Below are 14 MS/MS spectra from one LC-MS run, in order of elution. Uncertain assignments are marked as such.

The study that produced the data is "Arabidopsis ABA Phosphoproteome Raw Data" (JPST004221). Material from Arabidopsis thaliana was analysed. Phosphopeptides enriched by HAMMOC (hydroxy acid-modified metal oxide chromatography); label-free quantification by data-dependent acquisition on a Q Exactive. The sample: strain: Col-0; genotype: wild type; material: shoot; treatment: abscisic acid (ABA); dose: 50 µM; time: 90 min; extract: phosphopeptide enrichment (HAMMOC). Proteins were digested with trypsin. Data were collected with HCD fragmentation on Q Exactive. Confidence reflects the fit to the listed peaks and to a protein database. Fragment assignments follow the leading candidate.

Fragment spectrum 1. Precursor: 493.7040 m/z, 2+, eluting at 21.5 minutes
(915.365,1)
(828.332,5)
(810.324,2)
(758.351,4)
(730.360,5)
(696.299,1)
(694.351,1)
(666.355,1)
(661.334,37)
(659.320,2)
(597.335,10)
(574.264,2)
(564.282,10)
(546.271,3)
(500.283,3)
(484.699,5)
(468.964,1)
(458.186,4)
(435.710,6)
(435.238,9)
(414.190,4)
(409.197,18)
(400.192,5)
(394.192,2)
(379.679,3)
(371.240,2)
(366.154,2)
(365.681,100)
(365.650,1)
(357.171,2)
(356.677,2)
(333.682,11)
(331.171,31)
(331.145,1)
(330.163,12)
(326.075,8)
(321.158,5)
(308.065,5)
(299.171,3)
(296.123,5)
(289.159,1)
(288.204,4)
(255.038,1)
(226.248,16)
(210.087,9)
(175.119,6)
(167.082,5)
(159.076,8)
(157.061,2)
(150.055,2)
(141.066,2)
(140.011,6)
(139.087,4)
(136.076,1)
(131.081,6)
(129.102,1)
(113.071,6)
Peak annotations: 175.119 is y1; 288.204 is y2; 435.238 is y3; 564.282 is y4; 661.334 is y5; 331.171 is y5++; 828.332 is y6; 915.365 is y7; 458.186 is y7++; 159.076 is b2; 326.075 is b3; 371.240 is y3-CH4SO; 500.283 is y4-CH4SO; 546.271 is y4-H2O; 597.335 is y5-CH4SO; 299.171 is y5-CH4SO++; 730.360 is y6-H3PO4; 810.324 is y6-H2O; 365.681 is y6-H3PO4++; 409.197 is y7-H3PO4++; 141.066 is b2-H2O; 308.065 is b3-H2O; 131.081 is a2; 484.699 is precursor-H2O++; 255.038 is int. SS[+79.9663]
ID: ASS[+79.9663]PEM[+15.9949]IR
Estimated confidence: 99%
Alternatives: nothing close
Chemical formula: C36H64N11O17PS; Precursor neutral mass: 985.393 Da; Order not shown by the fragments: none

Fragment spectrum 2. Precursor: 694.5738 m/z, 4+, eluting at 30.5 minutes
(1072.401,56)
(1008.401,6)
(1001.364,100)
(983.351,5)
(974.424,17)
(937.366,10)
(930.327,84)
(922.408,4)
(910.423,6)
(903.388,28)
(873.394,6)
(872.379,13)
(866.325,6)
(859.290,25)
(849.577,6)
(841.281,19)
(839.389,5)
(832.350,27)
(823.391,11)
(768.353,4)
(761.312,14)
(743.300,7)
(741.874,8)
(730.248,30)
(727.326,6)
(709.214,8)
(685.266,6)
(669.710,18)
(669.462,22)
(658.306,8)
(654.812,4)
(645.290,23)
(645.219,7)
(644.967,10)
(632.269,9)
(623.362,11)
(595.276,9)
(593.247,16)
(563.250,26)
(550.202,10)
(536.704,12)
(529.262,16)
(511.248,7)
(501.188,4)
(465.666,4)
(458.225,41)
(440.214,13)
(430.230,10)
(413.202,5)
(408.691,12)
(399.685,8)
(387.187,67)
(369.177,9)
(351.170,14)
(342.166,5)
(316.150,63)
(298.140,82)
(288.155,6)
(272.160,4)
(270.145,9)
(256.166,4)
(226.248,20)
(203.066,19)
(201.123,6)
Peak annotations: 872.379 is y16++; 408.691 is b8-H2O++; 458.225 is b9-H2O++
ID: HHVSGQTSVVPYHNY[+79.9663]QSGPGSGSGKK
Estimated confidence: 15%
Alternatives: HHVS[+79.9663]GQTSVVPYHNYQSGPGSGSGKK (prob. 10%); HHVSGQTS[+79.9663]VVPYHNYQSGPGSGSGKK (prob. 10%); HHVSGQTSVVPY[+79.9663]HNYQSGPGSGSGKK (prob. 5%)
The fragments leave the site open.
Precursor neutral mass: 2774.266 Da

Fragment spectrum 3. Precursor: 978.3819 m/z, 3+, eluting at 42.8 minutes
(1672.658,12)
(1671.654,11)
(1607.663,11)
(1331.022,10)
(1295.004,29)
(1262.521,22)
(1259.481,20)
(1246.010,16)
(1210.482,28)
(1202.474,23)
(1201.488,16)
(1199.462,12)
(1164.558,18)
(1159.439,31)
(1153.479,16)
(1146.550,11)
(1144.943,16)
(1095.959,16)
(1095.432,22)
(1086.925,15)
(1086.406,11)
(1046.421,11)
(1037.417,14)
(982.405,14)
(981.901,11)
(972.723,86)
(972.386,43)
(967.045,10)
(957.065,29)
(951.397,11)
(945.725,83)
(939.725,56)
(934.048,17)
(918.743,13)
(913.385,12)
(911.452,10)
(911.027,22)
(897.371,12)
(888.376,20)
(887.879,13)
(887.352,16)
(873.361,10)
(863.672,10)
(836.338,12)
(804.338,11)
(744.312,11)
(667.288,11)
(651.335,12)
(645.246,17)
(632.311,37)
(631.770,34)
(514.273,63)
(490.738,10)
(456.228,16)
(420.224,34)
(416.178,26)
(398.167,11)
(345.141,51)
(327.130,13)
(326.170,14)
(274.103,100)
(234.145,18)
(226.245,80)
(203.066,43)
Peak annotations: 234.145 is y2; 420.224 is y3; 632.311 is y5; 1199.462 is y10; 1144.943 is y19++; 1202.474 is y20++; 1259.481 is y21++; 1295.004 is y22++; 887.352 is y23+++; 911.027 is y24+++; 203.066 is b2; 274.103 is b3; 345.141 is b4; 416.178 is b5; 645.246 is b7; 744.312 is b8; 873.361 is b9; 981.901 is y17-H3PO4++; 1046.421 is y18-H3PO4++; 1086.406 is y18-H2O++; 1095.959 is y19-H3PO4++; 1153.479 is y20-H3PO4++; 1210.482 is y21-H3PO4++; 1246.010 is y22-H3PO4++; 327.130 is b4-H2O; 398.167 is b5-H2O; 945.725 is precursor-H3PO4+++; 972.386 is precursor-H2O+++; 972.723 is precursor-H2O+++ iso1; 982.405 is y17-H3PO4++ iso1
ID: SDAAANDVETS[+79.9663]GEHNRPDTSS[+79.9663]PDWSK
Estimated confidence: 30%
Alternatives: SDAAANDVET[+79.9663]SGEHNRPDTSS[+79.9663]PDWSK (prob. 20%); SDAAANDVETSGEHNRPDTS[+79.9663]S[+79.9663]PDWSK (prob. 10%); SDAAANDVETS[+79.9663]GEHNRPDTS[+79.9663]SPDWSK (prob. 10%)
The fragments leave the site open.
Precursor neutral mass: 2932.124 Da

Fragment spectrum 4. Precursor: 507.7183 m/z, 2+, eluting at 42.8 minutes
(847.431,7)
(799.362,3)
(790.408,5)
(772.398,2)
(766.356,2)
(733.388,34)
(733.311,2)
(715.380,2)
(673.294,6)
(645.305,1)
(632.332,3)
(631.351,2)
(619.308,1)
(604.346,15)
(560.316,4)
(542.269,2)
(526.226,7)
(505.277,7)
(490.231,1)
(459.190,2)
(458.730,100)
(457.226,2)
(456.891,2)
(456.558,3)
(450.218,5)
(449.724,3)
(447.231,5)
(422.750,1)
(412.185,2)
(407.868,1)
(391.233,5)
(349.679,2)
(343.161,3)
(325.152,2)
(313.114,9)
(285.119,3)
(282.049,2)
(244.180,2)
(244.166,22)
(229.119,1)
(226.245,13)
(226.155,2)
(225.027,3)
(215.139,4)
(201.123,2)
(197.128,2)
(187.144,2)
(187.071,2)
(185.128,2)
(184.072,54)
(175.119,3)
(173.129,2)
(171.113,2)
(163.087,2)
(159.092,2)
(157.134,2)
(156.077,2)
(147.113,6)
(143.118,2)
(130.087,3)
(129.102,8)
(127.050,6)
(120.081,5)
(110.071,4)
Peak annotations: 147.113 is y1; 244.166 is y2; 391.233 is y3; 505.277 is y4; 604.346 is y5; 733.388 is y6; 790.408 is y7; 847.431 is y8; 225.027 is b2; 282.049 is b3; 129.102 is y1-H2O; 130.087 is y1-NH3; 226.155 is y2-H2O; 715.380 is y6-H2O; 772.398 is y7-H2O; 127.050 is b2-H3PO4; 184.072 is b3-H3PO4; 313.114 is b4-H3PO4; 412.185 is b5-H3PO4; 526.226 is b6-H3PO4; 673.294 is b7-H3PO4; 458.730 is precursor-H3PO4++; 187.071 is int. GE; 201.123 is int. EV-CO; 229.119 is int. EV; 325.152 is int. EVN-H2O; 343.161 is int. EVN; 490.231 is int. EVNF; 120.081 is immonium F
ID: S[+79.9663]GGEVNFPK
Estimated confidence: 99%
Alternatives: nothing close
Chemical formula: C41H64N11O17P; Precursor neutral mass: 1013.422 Da; Order not shown by the fragments: none

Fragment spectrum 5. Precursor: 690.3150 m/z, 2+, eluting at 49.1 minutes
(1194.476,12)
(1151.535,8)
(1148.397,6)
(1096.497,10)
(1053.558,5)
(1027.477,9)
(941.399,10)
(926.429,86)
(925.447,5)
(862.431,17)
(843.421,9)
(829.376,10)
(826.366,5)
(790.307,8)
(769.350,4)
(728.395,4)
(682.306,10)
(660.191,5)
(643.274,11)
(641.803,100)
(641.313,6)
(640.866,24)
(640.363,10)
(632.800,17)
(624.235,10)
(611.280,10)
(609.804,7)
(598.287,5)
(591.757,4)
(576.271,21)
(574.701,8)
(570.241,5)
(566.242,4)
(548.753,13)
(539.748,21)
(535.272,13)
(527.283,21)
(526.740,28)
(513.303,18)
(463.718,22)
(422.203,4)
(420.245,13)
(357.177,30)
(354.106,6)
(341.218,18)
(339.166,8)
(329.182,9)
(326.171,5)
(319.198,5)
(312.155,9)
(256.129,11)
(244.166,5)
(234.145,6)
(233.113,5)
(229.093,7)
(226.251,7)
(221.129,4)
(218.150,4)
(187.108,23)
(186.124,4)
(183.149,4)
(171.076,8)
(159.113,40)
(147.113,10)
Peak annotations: 147.113 is y1; 234.145 is y2; 611.280 is y5; 826.366 is y7; 941.399 is y8; 1151.535 is y10; 576.271 is y10++; 229.093 is b3; 769.350 is b8; 513.303 is y5-H3PO4; 728.395 is y7-H3PO4; 843.421 is y8-H3PO4; 1053.558 is y10-H3PO4; 527.283 is y10-H3PO4++; 422.203 is b5-NH3
ID: GGNPLDSQPS[+79.9663]ISK
Estimated confidence: 80%
Alternatives: GGNPLDSQPSIS[+79.9663]K (prob. 20%)
The fragments leave the site open.
Precursor neutral mass: 1378.615 Da

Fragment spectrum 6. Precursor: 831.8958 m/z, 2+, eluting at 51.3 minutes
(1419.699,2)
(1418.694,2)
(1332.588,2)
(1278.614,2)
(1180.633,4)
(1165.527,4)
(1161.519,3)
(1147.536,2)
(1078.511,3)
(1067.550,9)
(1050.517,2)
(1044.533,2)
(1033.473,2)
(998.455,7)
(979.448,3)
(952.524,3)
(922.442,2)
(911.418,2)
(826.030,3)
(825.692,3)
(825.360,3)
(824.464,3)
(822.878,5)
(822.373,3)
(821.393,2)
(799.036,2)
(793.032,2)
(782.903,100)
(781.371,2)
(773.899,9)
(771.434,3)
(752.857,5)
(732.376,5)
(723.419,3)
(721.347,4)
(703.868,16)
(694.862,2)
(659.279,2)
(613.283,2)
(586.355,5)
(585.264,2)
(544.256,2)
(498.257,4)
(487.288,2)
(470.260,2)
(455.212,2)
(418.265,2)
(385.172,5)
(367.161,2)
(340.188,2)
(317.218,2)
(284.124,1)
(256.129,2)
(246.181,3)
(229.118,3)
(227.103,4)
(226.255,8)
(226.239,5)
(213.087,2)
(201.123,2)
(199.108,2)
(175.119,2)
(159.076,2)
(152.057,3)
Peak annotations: 246.181 is y2; 317.218 is y3; 418.265 is y4; 585.264 is y5; 821.393 is y7; 922.442 is y8; 1165.527 is y10; 1278.614 is y11; 752.857 is y13++; 781.371 is y14++; 159.076 is b2; 256.129 is b3; 385.172 is b4; 498.257 is b5; 613.283 is b6; 979.448 is b9; 1078.511 is b10; 487.288 is y5-H3PO4; 586.355 is y6-H3PO4; 723.419 is y7-H3PO4; 824.464 is y8-H3PO4; 952.524 is y9-H3PO4; 1033.473 is y9-NH3; 1067.550 is y10-H3PO4; 1180.633 is y11-H3PO4; 703.868 is y13-H3PO4++; 732.376 is y14-H3PO4++; 367.161 is b4-H2O; 825.360 is b8-NH3; 1147.536 is b11-H3PO4; 1418.694 is b14-H3PO4; 470.260 is a5; 1050.517 is a10; 782.903 is precursor-H3PO4++; 822.878 is precursor-H2O++; 199.108 is int. PE-CO; 201.123 is int. LD-CO; 227.103 is int. PE; 229.118 is int. LD; 284.124 is int. GPE; 340.188 is int. PEL; 455.212 is int. PELD; 1419.699 is b14-H3PO4 iso1
ID: TGPELDQTHVS[+79.9663]TAVK
Estimated confidence: 98%
Alternatives: nothing close
Chemical formula: C67H112N19O28P; Precursor neutral mass: 1661.777 Da; Order not shown by the fragments: V14-K15

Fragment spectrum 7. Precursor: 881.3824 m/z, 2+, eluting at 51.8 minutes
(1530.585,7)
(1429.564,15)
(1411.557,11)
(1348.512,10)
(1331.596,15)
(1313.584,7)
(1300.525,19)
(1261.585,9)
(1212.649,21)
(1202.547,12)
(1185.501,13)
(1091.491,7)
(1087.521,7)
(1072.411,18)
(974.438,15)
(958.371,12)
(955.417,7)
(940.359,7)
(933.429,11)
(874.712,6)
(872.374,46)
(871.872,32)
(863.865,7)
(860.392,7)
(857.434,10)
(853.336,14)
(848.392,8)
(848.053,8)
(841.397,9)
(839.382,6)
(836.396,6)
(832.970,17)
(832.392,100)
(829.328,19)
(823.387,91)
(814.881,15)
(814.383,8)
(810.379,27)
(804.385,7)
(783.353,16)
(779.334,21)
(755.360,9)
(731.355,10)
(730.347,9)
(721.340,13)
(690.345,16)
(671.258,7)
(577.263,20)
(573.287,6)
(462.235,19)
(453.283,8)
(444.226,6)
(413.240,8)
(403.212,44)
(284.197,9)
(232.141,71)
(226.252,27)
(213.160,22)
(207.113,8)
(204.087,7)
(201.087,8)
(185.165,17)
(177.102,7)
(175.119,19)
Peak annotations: 175.119 is y1; 403.212 is y3; 671.258 is y5; 829.328 is y7; 958.371 is y8; 1072.411 is y9; 1185.501 is y10; 1300.525 is y11; 1429.564 is y12; 779.334 is y13++; 462.235 is b4; 577.263 is b5; 690.345 is b6; 804.385 is b7; 933.429 is b8; 1091.491 is b10; 573.287 is y5-H3PO4; 731.355 is y7-H3PO4; 860.392 is y8-H3PO4; 940.359 is y8-H2O; 974.438 is y9-H3PO4; 1087.521 is y10-H3PO4; 1202.547 is y11-H3PO4; 1331.596 is y12-H3PO4; 1411.557 is y12-H2O; 730.347 is y13-H3PO4++; 444.226 is b4-H2O; 177.102 is a2; 832.392 is precursor-H3PO4++; 872.374 is precursor-H2O++
ID: GFKEDLNESATS[+79.9663]PMR
Estimated confidence: 95%
Alternatives: nothing close
Chemical formula: C70H113N20O29PS; Precursor neutral mass: 1760.750 Da; Order not shown by the fragments: G1-F2, S9-A10, T11-S12, P13-M14

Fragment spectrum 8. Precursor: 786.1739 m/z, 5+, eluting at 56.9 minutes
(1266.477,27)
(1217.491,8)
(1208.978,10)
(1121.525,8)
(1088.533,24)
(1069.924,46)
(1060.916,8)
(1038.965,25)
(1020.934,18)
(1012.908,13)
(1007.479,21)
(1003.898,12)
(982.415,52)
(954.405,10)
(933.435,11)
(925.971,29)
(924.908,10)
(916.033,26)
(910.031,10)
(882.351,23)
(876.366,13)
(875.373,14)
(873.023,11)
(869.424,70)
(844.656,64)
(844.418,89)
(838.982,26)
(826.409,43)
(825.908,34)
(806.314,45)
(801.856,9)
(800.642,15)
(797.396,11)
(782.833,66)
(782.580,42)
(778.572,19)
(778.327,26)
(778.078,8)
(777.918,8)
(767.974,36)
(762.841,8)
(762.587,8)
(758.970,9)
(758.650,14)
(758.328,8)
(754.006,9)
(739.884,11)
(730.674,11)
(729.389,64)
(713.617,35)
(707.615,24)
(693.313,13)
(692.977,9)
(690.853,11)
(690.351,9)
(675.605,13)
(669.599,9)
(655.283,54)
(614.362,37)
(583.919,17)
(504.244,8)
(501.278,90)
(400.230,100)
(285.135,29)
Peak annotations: 1088.533 is y11; 690.351 is y13++; 739.884 is y14++; 797.396 is y15++; 825.908 is y16++; 869.424 is y17++; 925.971 is y18++; 801.856 is b15++; 875.373 is b16++; 583.919 is b16+++; 924.908 is b17++; 982.415 is b18++; 655.283 is b18+++; 1038.965 is b19++; 692.977 is b19+++; 730.674 is b20+++; 933.435 is b18-H3PO4++; 690.853 is y13++ iso1; 693.313 is b19+++ iso1; 826.409 is y16++ iso1
ID: SST[+79.9663]PTRRPVHGSDSGM[+15.9949]VDILSGDVYKPQGNSSSQGVK
Estimated confidence: 25%
Alternatives: SSTPTRRPVHGS[+79.9663]DSGM[+15.9949]VDILSGDVYKPQGNSSSQGVK (prob. 20%); SSTPTRRPVHGSDS[+79.9663]GM[+15.9949]VDILSGDVYKPQGNSSSQGVK (prob. 15%); SS[+79.9663]TPTRRPVHGSDSGM[+15.9949]VDILSGDVYKPQGNSSSQGVK (prob. 10%)
The fragments leave the site open.
Precursor neutral mass: 3925.833 Da

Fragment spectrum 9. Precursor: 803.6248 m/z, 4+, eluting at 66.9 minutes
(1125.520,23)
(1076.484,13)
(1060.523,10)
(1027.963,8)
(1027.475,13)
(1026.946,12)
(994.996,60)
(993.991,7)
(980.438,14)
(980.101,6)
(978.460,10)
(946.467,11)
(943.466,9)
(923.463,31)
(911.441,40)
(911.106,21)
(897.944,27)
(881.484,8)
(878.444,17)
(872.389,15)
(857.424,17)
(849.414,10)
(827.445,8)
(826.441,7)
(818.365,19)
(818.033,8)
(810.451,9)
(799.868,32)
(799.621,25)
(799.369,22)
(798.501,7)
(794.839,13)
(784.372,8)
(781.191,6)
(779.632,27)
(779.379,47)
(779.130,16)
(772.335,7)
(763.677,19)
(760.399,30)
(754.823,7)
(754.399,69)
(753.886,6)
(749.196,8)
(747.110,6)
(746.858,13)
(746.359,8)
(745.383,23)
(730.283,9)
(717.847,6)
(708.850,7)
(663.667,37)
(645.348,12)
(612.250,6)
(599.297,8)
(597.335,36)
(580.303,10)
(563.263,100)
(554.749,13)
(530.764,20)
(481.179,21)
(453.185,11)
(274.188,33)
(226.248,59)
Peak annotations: 274.188 is y2; 597.335 is y5; 760.399 is y6; 923.463 is y7; 1060.523 is y8; 530.764 is y8++; 580.303 is y9++; 708.850 is y12++; 849.414 is y15++; 897.944 is y16++; 946.467 is y17++; 994.996 is y18++; 663.667 is y18+++; 911.106 is y24+++; 717.847 is y25++++; 746.359 is y26++++; 481.179 is b4; 612.250 is b10++; 1026.946 is b19++; 1076.484 is b20++; 763.677 is b21+++; 818.033 is b22+++; 872.389 is b23+++; 980.101 is b26+++; 1125.520 is b10-H3PO4; 563.263 is b10-H3PO4++; 453.185 is a4; 779.130 is precursor-H3PO4++++; 799.369 is precursor-NH3++++; 779.379 is precursor-H3PO4++++ iso1; 779.632 is precursor-H3PO4++++ iso2; 799.621 is precursor-NH3++++ iso1; 799.868 is precursor-NH3++++ iso2; 818.365 is b22+++ iso1; 911.441 is y24+++ iso1; 980.438 is b26+++ iso1
ID: NDNHPQRPPS[+79.9663]PPPPPSAGEVHYYPPEVR
Estimated confidence: 90%
Alternatives: nothing close
Chemical formula: C140H204N41O45P; Precursor neutral mass: 3210.470 Da; Order not shown by the fragments: N1-D2, P5-S10, P14-S16, A17-E19, P24-E26, V27-R28

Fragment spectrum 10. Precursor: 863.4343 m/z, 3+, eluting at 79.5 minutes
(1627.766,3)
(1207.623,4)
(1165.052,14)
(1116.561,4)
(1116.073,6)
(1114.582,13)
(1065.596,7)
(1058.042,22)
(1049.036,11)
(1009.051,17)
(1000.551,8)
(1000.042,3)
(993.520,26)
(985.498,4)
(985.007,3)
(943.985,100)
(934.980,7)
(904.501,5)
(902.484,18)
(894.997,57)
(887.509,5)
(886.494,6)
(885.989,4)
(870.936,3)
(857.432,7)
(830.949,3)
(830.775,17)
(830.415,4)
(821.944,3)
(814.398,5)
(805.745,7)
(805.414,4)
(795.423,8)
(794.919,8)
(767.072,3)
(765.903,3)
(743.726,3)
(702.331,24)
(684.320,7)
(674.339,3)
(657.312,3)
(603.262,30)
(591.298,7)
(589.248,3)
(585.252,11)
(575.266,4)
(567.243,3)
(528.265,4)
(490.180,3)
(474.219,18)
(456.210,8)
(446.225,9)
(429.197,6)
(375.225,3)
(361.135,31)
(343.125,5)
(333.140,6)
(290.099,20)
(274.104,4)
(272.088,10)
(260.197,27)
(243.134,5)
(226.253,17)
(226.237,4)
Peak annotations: 260.197 is y2; 375.225 is y3; 591.298 is y5; 902.484 is y8; 943.985 is y16++; 993.520 is y17++; 1058.042 is y18++; 1114.582 is y19++; 767.072 is y20+++; 1207.623 is y21++; 805.414 is y21+++; 290.099 is b3; 361.135 is b4; 474.219 is b5; 603.262 is b6; 702.331 is b7; 1165.052 is b21++; 894.997 is y16-H3PO4++; 934.980 is y16-H2O++; 985.007 is y17-NH3++; 1009.051 is y18-H3PO4++; 1049.036 is y18-H2O++; 1065.596 is y19-H3PO4++; 272.088 is b3-H2O; 343.125 is b4-H2O; 456.210 is b5-H2O; 585.252 is b6-H2O; 684.320 is b7-H2O; 794.919 is b15-H3PO4++; 1116.073 is b21-H3PO4++; 333.140 is a4; 446.225 is a5; 575.266 is a6; 674.339 is a7; 830.775 is precursor-H3PO4+++; 857.432 is precursor-H2O+++; 243.134 is int. LE; 274.104 is int. SDA; 429.197 is int. DALE; 528.265 is int. PTLSE; 795.423 is b15-H3PO4++ iso1; 805.745 is y21+++ iso1
ID: SSDALEVPPRPIKES[+79.9663]PTLSEDIK
Estimated confidence: 90%
Alternatives: nothing close
Chemical formula: C109H183N28O42P; Precursor neutral mass: 2587.281 Da; Order not shown by the fragments: P8-S15, P16-L18, S19-E20, I22-K23

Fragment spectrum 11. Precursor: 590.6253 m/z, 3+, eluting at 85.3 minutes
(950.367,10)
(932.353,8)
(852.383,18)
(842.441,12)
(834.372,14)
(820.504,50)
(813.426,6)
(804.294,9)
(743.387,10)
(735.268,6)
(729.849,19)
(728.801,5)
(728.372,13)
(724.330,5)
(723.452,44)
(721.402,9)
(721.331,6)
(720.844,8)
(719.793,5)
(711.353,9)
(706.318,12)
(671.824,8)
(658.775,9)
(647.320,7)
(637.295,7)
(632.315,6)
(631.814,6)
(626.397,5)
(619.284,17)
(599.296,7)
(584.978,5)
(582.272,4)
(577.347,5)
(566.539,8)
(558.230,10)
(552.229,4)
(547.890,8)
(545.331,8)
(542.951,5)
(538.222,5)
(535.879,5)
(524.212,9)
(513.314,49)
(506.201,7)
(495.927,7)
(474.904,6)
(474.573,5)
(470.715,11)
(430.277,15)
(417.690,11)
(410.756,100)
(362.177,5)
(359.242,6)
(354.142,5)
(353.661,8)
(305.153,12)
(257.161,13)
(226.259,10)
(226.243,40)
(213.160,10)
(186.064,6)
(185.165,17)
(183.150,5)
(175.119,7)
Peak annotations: 175.119 is y1; 513.314 is y5; 257.161 is y5++; 626.397 is y6; 723.452 is y7; 820.504 is y8; 410.756 is y8++; 735.268 is b6; 950.367 is b8; 524.212 is b9++; 721.402 is y14-H3PO4++; 637.295 is b6-H3PO4; 724.330 is b7-H3PO4; 804.294 is b7-H2O; 852.383 is b8-H3PO4; 932.353 is b8-H2O
ID: [+42.0106]-STHS[+79.9663]SISQPPLPLAGR
Estimated confidence: 50%
Alternatives: [+42.0106]-STHSS[+79.9663]ISQPPLPLAGR (prob. 35%); [+42.0106]-S[+79.9663]THSSISQPPLPLAGR (prob. 10%); [+42.0106]-ST[+79.9663]HSSISQPPLPLAGR (prob. 5%)
The fragments leave the site open.
Precursor neutral mass: 1768.854 Da

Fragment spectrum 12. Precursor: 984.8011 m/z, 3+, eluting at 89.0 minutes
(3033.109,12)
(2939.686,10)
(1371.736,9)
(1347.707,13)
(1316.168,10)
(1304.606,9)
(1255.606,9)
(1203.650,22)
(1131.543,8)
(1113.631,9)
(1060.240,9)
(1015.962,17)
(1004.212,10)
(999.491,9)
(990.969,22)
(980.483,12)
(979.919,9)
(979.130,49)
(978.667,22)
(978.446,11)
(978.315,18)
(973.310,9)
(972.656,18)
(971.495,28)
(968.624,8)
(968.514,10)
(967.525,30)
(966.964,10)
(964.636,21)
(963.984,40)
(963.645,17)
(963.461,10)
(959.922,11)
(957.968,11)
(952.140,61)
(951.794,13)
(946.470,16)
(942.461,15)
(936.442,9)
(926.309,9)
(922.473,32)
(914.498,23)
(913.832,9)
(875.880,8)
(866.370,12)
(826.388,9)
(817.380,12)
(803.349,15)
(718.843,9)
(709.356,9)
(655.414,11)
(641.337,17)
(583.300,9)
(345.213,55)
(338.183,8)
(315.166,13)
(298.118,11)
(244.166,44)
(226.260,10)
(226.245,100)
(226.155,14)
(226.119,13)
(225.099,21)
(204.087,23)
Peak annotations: 345.213 is y3; 922.473 is y8; 1203.650 is y11; 1347.707 is y13; 225.099 is b2; 338.183 is b3; 803.349 is b15++; 1015.962 is b20++; 1304.606 is b25++; 980.483 is y19-H2O++; 718.843 is b14-H3PO4++; 826.388 is b17-H3PO4++; 866.370 is b17-H2O++; 966.964 is b20-H3PO4++; 1255.606 is b25-H3PO4++; 952.140 is precursor-H3PO4+++; 979.130 is precursor-NH3+++
ID: HSIAGS[+79.9663]SVRDDESLAGSPALPSYMVPTK
Estimated confidence: 35%
Alternatives: HSIAGSSVRDDES[+79.9663]LAGSPALPSYMVPTK (prob. 30%); HSIAGSS[+79.9663]VRDDESLAGSPALPSYMVPTK (prob. 20%)
The fragments leave the site open.
Precursor neutral mass: 2951.381 Da

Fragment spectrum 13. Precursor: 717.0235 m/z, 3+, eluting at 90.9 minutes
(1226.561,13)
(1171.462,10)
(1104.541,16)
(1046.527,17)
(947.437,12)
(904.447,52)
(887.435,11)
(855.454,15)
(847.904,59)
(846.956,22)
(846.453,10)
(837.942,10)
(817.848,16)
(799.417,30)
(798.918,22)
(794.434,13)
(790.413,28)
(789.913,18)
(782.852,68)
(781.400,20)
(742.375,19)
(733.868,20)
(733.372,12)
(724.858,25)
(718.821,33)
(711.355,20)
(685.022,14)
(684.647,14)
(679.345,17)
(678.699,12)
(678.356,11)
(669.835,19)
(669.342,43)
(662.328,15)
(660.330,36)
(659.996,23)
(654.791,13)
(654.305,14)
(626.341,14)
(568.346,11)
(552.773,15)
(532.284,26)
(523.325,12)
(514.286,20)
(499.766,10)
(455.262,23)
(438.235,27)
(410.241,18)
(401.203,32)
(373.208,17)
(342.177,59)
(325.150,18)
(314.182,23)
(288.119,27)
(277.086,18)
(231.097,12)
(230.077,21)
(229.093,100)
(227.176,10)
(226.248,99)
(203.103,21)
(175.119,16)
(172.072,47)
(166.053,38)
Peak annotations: 175.119 is y1; 532.284 is y5; 669.342 is y6; 847.904 is y14++; 904.447 is y15++; 172.072 is b2; 229.093 is b3; 342.177 is b4; 455.262 is b5; 568.346 is b6; 499.766 is y9-H3PO4++; 654.305 is y11-H2O++; 654.791 is y11-NH3++; 718.821 is y12-NH3++; 742.375 is y13-H3PO4++; 782.852 is y13-NH3++; 798.918 is y14-H3PO4++; 855.454 is y15-H3PO4++; 325.150 is b4-NH3; 438.235 is b5-NH3; 314.182 is a4; 227.176 is int. LL; 799.417 is y14-H3PO4++ iso1
ID: NGGLLLQQQTS[+79.9663]FLHGSVNR
Estimated confidence: 90%
Alternatives: NGGLLLQQQT[+79.9663]SFLHGSVNR (prob. 10%)
The fragments leave the site open.
Chemical formula: C89H146N29O31P; Precursor neutral mass: 2148.049 Da; Order not shown by the fragments: N1-G2, Q7-L13, G15-N18

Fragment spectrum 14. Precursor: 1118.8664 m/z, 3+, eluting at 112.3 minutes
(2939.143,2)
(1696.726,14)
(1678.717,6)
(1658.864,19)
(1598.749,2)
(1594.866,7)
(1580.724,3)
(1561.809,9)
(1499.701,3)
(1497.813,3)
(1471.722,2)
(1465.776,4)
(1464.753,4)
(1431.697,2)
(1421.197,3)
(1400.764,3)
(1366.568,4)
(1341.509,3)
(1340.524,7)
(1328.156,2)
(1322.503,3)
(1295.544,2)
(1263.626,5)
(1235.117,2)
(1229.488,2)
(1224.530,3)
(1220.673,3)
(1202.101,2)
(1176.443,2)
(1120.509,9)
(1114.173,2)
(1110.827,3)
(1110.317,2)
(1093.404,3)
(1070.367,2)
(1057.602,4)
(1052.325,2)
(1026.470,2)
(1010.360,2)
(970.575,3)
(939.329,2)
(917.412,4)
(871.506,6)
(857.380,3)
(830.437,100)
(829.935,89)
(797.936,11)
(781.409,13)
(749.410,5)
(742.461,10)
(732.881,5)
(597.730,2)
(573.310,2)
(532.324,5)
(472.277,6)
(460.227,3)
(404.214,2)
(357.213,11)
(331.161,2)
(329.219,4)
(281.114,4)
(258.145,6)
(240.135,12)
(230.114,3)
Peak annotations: 532.324 is y4; 742.461 is y6; 871.506 is y7; 970.575 is y8; 1057.602 is y9; 1220.673 is y10; 1464.753 is y12; 732.881 is y12++; 1561.809 is y13; 781.409 is y13++; 1658.864 is y14; 829.935 is y14++; 1499.701 is y27++; 258.145 is b3; 357.213 is b4; 1295.544 is b13; 1366.568 is b14; 1696.726 is b17; 1400.764 is y12-CH4SO; 1497.813 is y13-CH4SO; 749.410 is y13-CH4SO++; 1594.866 is y14-CH4SO; 797.936 is y14-CH4SO++; 240.135 is b3-H2O; 1598.749 is b17-H3PO4; 1678.717 is b17-H2O; 329.219 is a4; 230.114 is int. TQ; 331.161 is int. TTQ; 830.437 is y14++ iso1
ID: GSLVPSS[+79.9663]PNSM[+15.9949]AAATTQPPPM[+15.9949]YSVEPLPLFR
Estimated confidence: 65%
Alternatives: GSLVPS[+79.9663]SPNSM[+15.9949]AAATTQPPPM[+15.9949]YSVEPLPLFR (prob. 15%); GSLVPSSPNS[+79.9663]M[+15.9949]AAATTQPPPM[+15.9949]YSVEPLPLFR (prob. 5%)
The fragments leave the site open.
Precursor neutral mass: 3353.577 Da